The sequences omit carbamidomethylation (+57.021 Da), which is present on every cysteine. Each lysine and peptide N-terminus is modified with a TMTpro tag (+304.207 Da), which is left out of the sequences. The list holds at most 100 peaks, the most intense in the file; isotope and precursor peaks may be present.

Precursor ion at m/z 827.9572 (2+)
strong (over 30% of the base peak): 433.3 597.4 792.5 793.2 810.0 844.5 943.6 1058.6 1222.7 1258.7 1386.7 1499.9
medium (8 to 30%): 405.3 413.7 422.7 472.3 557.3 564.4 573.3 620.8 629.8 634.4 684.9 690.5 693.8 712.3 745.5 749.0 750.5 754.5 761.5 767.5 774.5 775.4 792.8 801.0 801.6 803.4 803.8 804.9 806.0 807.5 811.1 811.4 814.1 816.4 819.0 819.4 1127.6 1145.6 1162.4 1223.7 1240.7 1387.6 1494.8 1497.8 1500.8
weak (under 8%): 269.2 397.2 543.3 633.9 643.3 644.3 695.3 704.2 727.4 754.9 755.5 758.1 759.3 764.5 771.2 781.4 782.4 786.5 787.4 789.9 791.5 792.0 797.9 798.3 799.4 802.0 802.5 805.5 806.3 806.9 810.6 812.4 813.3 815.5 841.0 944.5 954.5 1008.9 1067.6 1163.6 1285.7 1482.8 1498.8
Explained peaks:
- y2, 269.2
- y3, 397.2
- a1, 405.3
- b1, 433.3
- y5, 597.4
- y6-NH3, 695.3
- y6, 712.3
- b4-H2O, 727.4
- b4, 745.5
- y7, 811.4
- y7 M+1, 812.4
- a5, 816.4
- p-H2O++, 819.0
- b5, 844.5
- b6, 943.6
- b6 M+1, 944.5
- b7, 1058.6
- b8-H2O, 1127.6
- b8, 1145.6
- y11, 1222.7
- y11 M+1, 1223.7
- b9-H2O, 1240.7
- b9, 1258.7
- b10, 1386.7
- b10 M+1, 1387.6
- b11-NH3, 1482.8
- b11, 1499.9
- b11 M+1, 1500.8
Likeliest peptide: QPNTVVDSLQIH (99%)
Calculated monoisotopic mass: 1653.9011 Da; Error: -0.7 ppm; Intensity explained: 47%; Backbone bonds with an ion: 9 of 11; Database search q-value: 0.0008; Protein's organism: Streptomyces formicae; Observed mass: 1653.900 Da; Specificity: one end was not made by the enzyme; Residues whose order the peaks leave open: P2-T4

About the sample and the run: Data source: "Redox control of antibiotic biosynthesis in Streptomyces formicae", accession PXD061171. The sample comes from Streptomyces formicae. Recorded for this sample: material: whole-cell biomass; medium: SFM agar; time: 5 days growth. The protease used was trypsin. Data were collected with CID fragmentation on Orbitrap Eclipse. Fragments were measured at unit resolution, so match them within 0.5 m/z.